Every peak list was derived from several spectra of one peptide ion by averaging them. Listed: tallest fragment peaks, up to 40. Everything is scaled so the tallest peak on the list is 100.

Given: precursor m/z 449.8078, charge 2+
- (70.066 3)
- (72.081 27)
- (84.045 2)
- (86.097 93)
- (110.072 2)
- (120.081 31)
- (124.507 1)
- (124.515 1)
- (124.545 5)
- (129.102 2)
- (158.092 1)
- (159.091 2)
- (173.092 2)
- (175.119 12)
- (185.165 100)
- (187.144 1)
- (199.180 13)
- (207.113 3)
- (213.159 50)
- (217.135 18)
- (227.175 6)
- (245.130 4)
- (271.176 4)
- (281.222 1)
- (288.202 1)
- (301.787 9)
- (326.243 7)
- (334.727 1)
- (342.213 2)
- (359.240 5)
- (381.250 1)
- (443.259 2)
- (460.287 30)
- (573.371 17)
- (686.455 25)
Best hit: LVLLTALR
Posterior probability: 99%
Mods: none
Chemical formula: C42H79N11O10
Explained intensity: 82%
Protein: Phage shock protein D (pspD, P0AFV8)
Organism: Escherichia coli
Order taken from the database: L1-V2
Fragment matches:
ion	m/z
a2	185.165
imm. L/I	86.097
b2	213.159
y4	460.287
imm. V	72.081
y6	686.455
y5	573.371
internal LL-CO	199.180
y1	175.119
b3	326.243
internal LL	227.175
y3	359.240
y2-NH3	271.176
internal TA	173.092
y4-NH3	443.259
y3-NH3	342.213
y2	288.202
y6-H2O(2+)	334.727
y1-NH3	158.092

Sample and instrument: The biological source of the sample is Escherichia coli. Method used for fragmentation: HCD.